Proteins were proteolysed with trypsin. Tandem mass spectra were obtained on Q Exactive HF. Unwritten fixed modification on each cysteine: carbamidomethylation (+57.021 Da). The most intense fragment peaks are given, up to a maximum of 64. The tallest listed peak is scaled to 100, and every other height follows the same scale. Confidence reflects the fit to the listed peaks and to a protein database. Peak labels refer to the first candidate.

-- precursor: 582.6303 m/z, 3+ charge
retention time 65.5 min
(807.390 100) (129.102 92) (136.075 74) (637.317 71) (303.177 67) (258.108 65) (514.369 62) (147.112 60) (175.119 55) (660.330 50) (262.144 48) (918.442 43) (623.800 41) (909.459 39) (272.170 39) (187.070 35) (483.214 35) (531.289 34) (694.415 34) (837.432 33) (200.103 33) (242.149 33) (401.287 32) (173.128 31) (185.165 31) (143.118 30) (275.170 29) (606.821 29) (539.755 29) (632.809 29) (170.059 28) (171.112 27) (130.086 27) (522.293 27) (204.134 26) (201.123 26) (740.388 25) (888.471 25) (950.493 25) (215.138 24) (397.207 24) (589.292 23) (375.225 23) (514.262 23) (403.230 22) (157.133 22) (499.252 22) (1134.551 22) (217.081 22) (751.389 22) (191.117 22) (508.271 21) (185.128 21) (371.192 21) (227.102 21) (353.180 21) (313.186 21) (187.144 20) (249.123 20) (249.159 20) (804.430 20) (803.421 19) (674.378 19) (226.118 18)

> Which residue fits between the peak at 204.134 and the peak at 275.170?
The interval measures 71.036 and matches alanine (A), residue mass 71.037.

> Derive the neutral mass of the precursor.
Taking the proton mass 1.00728 off the m/z and then multiplying by 3 gives 1744.869 Da.

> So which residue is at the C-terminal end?
Lysine, i.e. K.

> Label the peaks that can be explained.
y1 at 147.112 | y2 at 204.134 | y3 at 275.170 | y4 at 403.230 | y5 at 531.289 | y6 at 660.330 | y7 at 807.390 | y11 at 1134.551 | b2 at 187.070 | b3 at 258.108 | b4 at 371.192 | b5 at 499.252 | b8 at 740.388 | y1-H2O at 129.102 | y1-NH3 at 130.086 | y5-NH3 at 514.262 | b4-H2O at 353.180 | internal-GAA at 200.103 | internal-IGA at 242.149 | internal-ALQ at 313.186

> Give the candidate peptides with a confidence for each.
ADALQIGAAQFEQQAGK
Certainty: high, 99%
Not ruled out: -

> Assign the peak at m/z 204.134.
Assignment for m/z 204.134: y2, i.e. the last 2 residues (GK), charge 1+.